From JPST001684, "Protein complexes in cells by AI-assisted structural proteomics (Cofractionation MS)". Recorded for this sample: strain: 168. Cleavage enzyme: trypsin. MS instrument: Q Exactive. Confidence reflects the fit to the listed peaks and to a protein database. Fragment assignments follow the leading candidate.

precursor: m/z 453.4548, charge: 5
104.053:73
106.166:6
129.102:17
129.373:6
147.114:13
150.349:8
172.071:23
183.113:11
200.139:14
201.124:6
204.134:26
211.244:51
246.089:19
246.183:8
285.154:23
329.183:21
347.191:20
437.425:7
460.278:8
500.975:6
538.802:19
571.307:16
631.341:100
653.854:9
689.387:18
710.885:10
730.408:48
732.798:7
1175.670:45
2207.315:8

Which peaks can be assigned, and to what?
631.341 (y6), 104.053 (immonium M), 730.408 (y7), 1175.670 (b10), 204.134 (y2), 172.071 (int(GN)), 285.154 (int(NVA)), 329.183 (y3-H2O), 347.191 (y3), 246.089 (int(MN)), 538.802 (b9++), 129.102 (y1-H2O), 147.114 (y1), 710.885 (b12++), 653.854 (b11++), 460.278 (y4)

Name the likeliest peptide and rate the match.
RRPRPNVAEVMNIVGNIE[Methyl]GK
Estimated confidence: good

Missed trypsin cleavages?
1 found, after R1.

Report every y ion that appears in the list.
y1, y2, y3, y4, y6 and y7.

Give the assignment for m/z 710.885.
m/z 710.885 is b12++: the first 12 residues (RRPRPNVAEVMN), charge 2+.

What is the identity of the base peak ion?
At m/z 631.341 the ion is y6, which denotes the last 6 residues (GNIEGK), charge 1+.